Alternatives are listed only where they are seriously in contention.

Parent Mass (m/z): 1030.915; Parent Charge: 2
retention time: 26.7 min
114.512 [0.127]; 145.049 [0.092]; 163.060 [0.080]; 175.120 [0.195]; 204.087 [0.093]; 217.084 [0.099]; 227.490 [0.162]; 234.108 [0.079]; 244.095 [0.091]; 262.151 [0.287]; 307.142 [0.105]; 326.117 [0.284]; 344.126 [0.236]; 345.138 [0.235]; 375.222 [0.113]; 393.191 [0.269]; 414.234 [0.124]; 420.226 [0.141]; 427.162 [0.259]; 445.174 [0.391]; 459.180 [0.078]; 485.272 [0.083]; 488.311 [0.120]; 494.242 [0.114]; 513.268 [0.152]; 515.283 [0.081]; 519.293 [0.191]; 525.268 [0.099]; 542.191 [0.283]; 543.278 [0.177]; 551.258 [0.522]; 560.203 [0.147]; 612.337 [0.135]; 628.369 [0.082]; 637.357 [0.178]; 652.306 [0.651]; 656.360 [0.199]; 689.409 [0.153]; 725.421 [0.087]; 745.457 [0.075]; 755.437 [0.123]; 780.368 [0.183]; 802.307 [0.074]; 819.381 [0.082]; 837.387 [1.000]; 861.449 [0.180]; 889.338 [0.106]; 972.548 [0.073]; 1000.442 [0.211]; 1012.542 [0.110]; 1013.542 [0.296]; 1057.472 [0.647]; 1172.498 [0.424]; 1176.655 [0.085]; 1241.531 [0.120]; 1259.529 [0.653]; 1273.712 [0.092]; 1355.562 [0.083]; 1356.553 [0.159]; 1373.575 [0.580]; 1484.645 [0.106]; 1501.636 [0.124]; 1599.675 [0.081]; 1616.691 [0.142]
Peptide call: C(+39.99)TVTDQNSDGYGQTGTMSR
Conf.: 70%
Observed mass: 2059.815 Da
Identified fragments:
175.12  y1
217.08  TD internal
244.10  DQ internal
262.15  y2
326.12  b3-H2O
344.13  b3
345.14  TDQ internal
393.19  y3
427.16  b4-H2O
445.17  b4
459.18  TDQN internal
494.24  y4
542.19  b5-H2O
551.26  y5
560.20  b5
652.31  y6
780.37  y7
802.31  b7
819.38  y8-H2O
837.39  y8
889.34  b8
1000.44  y9
1057.47  y10
1172.50  y11
1241.53  y12-H2O
1259.53  y12
1355.56  y13-H2O
1356.55  y13-NH3
1373.58  y13
1501.64  y14

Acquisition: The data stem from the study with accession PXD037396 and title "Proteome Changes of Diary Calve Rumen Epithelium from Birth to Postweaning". Species of origin: Bos taurus. Sample conditions: strain: Holstein; material: rumen epithelium. The peptides come from proteins digested with trypsin. These are HCD spectra acquired on Q Exactive HF.